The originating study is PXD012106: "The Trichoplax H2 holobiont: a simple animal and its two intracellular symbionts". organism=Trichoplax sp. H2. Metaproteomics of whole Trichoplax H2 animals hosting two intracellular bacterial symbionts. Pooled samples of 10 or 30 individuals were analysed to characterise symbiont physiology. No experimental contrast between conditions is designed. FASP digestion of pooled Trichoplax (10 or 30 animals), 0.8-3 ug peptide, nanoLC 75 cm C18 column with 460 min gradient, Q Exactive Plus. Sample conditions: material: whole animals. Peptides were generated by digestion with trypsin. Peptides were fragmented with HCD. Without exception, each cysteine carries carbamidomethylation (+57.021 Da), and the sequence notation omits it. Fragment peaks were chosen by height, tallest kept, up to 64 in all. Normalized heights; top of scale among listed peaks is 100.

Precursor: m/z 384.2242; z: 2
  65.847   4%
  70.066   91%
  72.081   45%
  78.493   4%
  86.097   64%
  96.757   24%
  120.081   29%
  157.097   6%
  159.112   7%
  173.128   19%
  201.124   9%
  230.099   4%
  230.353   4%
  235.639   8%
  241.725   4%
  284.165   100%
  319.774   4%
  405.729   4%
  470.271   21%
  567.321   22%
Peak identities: 70.066 is imm P; 86.097 is imm L/I; 173.128 is a_2; 201.124 is b_2; 235.639 is y_4^2; 284.165 is y_5^2; 470.271 is y_4; 567.321 is y_5
Call: ISPPTPR (fairly high, 85%) / none of these (very low, 15%)
Formula: C34H58N10O10
Calculated mass: 766.4337 Da
Matched intensity: 70%
Bond coverage: 2 of 6
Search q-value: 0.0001
From protein: Cytochrome c oxidase subunit 4 (TRIADDRAFT_60142, B3S7F0)
Protein positions: 104-110
Precursor neutral mass: 766.434 Da
Residues whose order the peaks leave open: I1-S2, P4-R7